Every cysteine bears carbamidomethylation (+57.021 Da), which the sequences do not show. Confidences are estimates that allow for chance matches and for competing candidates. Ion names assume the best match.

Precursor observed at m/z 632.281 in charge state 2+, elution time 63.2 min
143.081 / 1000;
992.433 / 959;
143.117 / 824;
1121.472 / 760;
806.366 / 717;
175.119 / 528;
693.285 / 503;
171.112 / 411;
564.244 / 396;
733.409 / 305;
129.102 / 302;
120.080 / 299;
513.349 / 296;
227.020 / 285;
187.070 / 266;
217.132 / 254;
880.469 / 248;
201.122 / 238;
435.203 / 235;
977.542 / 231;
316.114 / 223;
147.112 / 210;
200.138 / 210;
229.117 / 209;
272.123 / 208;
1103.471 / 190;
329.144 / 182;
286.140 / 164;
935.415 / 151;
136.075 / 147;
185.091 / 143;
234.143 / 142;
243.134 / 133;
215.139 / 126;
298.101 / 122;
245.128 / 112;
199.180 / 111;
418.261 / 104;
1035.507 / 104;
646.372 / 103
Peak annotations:
* 143.081 = b1
* 175.119 = y1
* 187.070 = internal EG
* 215.139 = internal EL-CO
* 243.134 = internal EL
* 272.123 = b2
* 298.101 = internal EGE-H2O
* 316.114 = internal EGE
* 329.144 = b3
* 435.203 = y3
* 564.244 = y4
* 693.285 = y5
* 806.366 = y6
* 935.415 = y7
* 992.433 = y8
* 1103.471 = y9-H2O
* 1121.472 = y9
Peptide matches:
1) (+43.01)-VEGELEEMER (0.85)
PTMs: carbamylation on the N-terminus
Chemical formula: C50H82N14O22S
Calculated monoisotopic mass: 1262.5449 Da
Explained intensity: 55%
Bonds covered: 8 of 9
From protein: Myosin-10 (MYH10, P35580)
Position in protein: 871-880
Neutral mass: 1262.547 Da

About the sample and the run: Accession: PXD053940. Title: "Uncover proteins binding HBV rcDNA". The sample was prepared from Homo sapiens. Experimental condition: strain: HepG2-NTCP-K7; material: cell extract; time: 5 min; extract: streptavidin bead pull-down, urea elution. Digest: trypsin. For these measurements the instrument was Orbitrap Exploris 480 and fragmentation was done by HCD.